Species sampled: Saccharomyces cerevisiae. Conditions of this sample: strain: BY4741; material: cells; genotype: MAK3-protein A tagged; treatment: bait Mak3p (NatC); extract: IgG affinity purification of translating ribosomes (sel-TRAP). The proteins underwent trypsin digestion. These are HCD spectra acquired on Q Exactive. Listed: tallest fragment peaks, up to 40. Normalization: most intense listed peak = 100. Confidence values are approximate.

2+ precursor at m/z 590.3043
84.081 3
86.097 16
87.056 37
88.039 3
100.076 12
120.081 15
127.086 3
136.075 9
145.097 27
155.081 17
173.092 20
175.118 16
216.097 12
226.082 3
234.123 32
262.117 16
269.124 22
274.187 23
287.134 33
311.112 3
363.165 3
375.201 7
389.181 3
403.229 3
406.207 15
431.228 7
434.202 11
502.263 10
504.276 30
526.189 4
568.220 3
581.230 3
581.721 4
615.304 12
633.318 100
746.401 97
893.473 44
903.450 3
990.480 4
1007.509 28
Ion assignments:
175.118	y1
274.187	y2
403.229	y3
504.276	y4
633.318	y5
746.401	y6
893.473	y7
1007.509	y8
173.092	b2
287.134	b3
434.202	b4
615.304	y5-H2O
990.480	y8-NH3
155.081	b2-H2O
269.124	b3-H2O
145.097	a2
406.207	a4
216.097	TN internal
234.123	NF-CO internal
262.117	NF internal
363.165	TNF internal
375.201	NFI internal
86.097	L/I immonium
87.056	N immonium
120.081	F immonium
Peptide call: ATNFIETEVR
Assignment confidence: very high, 99%
Competing matches: none
Error: +0.8 ppm
Share of listed intensity explained: 90%
Cleavages seen: 8 of 9
Precursor neutral mass: 1178.594 Da
Residues whose order the peaks leave open: A1-T2